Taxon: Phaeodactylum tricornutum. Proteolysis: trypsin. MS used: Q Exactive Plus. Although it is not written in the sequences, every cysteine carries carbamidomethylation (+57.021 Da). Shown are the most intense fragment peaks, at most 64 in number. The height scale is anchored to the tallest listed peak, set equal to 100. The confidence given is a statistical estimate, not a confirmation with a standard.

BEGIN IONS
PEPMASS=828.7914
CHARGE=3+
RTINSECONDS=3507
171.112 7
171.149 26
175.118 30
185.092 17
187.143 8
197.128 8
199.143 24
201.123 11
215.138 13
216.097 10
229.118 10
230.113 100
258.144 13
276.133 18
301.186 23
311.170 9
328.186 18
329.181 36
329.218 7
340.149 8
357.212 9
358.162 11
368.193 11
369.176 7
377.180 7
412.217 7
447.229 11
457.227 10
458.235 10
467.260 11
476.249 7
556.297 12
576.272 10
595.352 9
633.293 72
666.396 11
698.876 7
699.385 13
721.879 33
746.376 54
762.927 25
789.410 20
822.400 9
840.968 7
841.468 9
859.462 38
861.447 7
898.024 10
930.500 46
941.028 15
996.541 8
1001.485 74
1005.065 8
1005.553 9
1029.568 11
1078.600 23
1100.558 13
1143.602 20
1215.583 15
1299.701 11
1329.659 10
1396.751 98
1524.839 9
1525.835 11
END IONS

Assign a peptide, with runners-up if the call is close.
SAAVFQSLGVKPGVNVAILGENSAR
Estimated confidence: confident
Alternative assignments: none close

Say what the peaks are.
b3+ at 230.113 | y14+ at 1396.751 | y6+ at 633.293 | y7+ at 746.376 | y9+ at 930.500 | y8+ at 859.462 | b4+ at 329.181 | y1+ at 175.118 | y15++ at 762.927 | a4+ at 301.186 | y21++ at 1078.600 | y11+ at 1143.602 | internal FQ at 276.133 | y19++ at 941.028 | internal SLG at 258.144 | y13+ at 1299.701 | internal PGVNV at 467.260 | internal SL at 201.123 | internal PGVN at 368.193 | y4+ at 447.229 | y10+ at 1029.568 | y15+ isotope at 1525.835 | b5-H2O+ at 458.235 | internal QS at 216.097 | y5+ at 576.272 | y15+ at 1524.839 | y17++ isotope at 841.468 | internal SLGV at 357.212 | b4-H2O+ at 311.170 | y20++ at 1005.065 | y20-NH3++ at 996.541 | b9+ at 861.447 | internal AV at 171.112 | y17++ at 840.968 | b5+ at 476.249 | y14++ at 698.876

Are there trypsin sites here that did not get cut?
Zero.